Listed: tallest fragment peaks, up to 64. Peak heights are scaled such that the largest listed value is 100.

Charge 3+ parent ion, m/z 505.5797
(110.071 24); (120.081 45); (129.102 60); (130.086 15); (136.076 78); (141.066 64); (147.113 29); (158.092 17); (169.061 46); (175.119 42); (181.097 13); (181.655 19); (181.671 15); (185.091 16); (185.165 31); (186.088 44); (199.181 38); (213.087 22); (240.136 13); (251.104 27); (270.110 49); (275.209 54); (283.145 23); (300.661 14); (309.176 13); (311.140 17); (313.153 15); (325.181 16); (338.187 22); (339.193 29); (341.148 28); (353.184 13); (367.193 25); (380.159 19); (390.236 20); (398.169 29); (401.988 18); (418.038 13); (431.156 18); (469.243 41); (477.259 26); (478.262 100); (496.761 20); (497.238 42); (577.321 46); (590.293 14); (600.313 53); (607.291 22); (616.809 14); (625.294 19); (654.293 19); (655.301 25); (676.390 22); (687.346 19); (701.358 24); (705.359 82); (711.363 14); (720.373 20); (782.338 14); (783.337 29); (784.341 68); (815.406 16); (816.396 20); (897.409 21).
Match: ANPDGAGVQPW[+31.9898]DKK [0.90]
Formula: C65H99N19O23
Calculated monoisotopic mass: 1513.7161 Da
Precursor mass error: +0.8 ppm
Intensity explained: 36%
Cleavages seen: 7 of 13
Source protein: Probable fatty oxidation protein FadB (fadB, O53872)
Location: 211-224
Organism: Mycobacterium tuberculosis
Precursor neutral mass: 1513.717 Da
Order not fixed by the main ion series: A1-N2, G5-Q9, P10-W11
Fragment ions: 705.36 = y5, 129.10 = y1-H2O, 275.21 = y2, 270.11 = internal PDG, 169.06 = b2-NH3, 186.09 = b2, 497.24 = internal PDGAGV, 147.11 = y1, 398.17 = b4, 341.15 = internal PDGA, 283.15 = b3, 390.24 = y3, 816.40 = y6-NH3, 380.16 = b4-H2O, 687.35 = y5-H2O, 431.16 = internal PW[+31.9898]D, 158.09 = a2, 815.41 = y6-H2O, 130.09 = y1-NH3, 616.81 = y11(2+), 590.29 = y4-H2O, 353.18 = y5(2+)

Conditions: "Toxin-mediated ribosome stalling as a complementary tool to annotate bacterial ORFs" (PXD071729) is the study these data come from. The analysed material came from Mycobacterium tuberculosis H37Rv. Digestion was done with trypsin. The measurements were made on Orbitrap Eclipse.